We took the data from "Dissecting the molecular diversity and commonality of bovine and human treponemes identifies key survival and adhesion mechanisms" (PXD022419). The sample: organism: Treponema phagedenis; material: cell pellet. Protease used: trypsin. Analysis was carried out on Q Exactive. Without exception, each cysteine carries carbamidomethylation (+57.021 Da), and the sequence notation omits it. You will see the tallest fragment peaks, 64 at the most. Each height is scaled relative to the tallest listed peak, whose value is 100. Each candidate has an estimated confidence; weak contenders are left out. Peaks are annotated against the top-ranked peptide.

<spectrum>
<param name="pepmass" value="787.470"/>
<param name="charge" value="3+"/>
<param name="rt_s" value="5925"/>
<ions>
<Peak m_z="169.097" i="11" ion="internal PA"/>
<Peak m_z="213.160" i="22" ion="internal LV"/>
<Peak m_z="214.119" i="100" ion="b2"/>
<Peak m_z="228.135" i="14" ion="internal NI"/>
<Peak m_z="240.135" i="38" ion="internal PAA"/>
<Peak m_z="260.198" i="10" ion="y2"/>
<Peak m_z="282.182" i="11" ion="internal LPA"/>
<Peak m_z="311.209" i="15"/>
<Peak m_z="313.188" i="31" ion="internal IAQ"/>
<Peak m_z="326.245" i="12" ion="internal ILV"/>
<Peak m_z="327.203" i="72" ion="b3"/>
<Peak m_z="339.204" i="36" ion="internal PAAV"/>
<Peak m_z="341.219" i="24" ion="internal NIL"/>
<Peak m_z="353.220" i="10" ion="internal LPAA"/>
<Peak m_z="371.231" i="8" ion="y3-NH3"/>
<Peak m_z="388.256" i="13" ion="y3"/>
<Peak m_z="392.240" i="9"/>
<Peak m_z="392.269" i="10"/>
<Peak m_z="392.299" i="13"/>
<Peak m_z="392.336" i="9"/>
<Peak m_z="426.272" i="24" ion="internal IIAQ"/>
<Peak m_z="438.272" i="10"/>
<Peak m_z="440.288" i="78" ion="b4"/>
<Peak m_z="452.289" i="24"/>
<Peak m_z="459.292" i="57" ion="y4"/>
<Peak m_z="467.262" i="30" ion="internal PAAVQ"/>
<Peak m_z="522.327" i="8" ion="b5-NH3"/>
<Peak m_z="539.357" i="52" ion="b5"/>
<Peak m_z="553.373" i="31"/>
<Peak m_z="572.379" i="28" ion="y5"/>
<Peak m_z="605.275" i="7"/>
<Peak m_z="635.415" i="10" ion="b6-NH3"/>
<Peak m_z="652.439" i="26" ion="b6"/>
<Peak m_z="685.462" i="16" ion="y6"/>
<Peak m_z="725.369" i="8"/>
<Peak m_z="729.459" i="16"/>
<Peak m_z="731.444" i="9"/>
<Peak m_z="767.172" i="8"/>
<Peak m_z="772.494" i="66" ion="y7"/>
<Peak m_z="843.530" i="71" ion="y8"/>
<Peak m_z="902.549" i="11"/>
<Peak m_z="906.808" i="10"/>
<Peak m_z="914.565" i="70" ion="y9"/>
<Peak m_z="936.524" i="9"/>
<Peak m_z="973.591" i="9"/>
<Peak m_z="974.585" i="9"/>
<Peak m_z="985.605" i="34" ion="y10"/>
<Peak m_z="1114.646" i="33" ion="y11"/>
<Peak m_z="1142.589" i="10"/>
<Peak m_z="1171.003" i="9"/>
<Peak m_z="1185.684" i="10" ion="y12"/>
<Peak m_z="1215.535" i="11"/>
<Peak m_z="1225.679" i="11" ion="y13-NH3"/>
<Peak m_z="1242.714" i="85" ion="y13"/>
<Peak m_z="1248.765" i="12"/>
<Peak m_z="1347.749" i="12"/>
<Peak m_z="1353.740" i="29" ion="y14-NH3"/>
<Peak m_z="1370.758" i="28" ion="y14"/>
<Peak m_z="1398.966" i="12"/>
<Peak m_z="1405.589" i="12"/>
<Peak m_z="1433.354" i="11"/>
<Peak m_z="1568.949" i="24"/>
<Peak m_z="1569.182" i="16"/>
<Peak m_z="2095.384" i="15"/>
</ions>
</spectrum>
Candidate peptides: {"VNILVLPAAVQGAEAAASIIAQLK": "secure"}
Modifications: none; Chemical formula: C107H186N28O31; Calculated monoisotopic mass: 2359.3839 Da; Bond coverage: 18 of 23; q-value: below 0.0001; Observed mass: 2359.388 Da; Order not shown by the fragments: V1-N2, P7-V10, L23-K24